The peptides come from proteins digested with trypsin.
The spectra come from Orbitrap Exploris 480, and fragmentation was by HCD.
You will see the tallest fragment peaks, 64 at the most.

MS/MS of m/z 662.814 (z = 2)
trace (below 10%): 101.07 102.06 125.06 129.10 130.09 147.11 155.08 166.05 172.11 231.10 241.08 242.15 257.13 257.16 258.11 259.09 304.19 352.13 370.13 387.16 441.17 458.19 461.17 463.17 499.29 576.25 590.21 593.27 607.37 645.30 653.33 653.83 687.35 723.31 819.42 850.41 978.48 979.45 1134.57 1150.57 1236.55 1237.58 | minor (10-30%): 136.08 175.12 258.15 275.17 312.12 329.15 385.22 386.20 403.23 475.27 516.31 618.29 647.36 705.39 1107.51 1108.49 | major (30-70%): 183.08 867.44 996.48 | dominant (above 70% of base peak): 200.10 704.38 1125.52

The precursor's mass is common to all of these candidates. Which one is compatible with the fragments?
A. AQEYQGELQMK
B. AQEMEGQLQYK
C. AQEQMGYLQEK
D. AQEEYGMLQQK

D, peptide AQEEYGMLQQK.

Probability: 99%
Peak labels:
- 101.07: immonium Q
- 102.06: immonium E
- 129.10: y1-H2O
- 130.09: y1-NH3
- 136.08: immonium Y
- 147.11: y1
- 172.11: a2
- 183.08: b2-NH3
- 200.10: b2
- 231.10: int EE-CO
- 241.08: int EE-H2O
- 242.15: int LQ
- 257.16: y2-H2O
- 258.15: y2-NH3
- 259.09: int EE
- 275.17: y2
- 312.12: b3-NH3
- 329.15: b3
- 385.22: y3-H2O
- 386.20: y3-NH3
- 403.23: y3
- 441.17: b4-NH3
- 458.19: b4
- 499.29: y4-NH3
- 516.31: y4
- 618.29: y10-H2O++
- 647.36: y5
- 687.35: y6-NH3
- 704.38: y6
- 850.41: y7-NH3
- 867.44: y7
- 979.45: y8-NH3
- 996.48: y8
- 1107.51: y9-H2O
- 1108.49: y9-NH3
- 1125.52: y9
- 1236.55: y10-NH3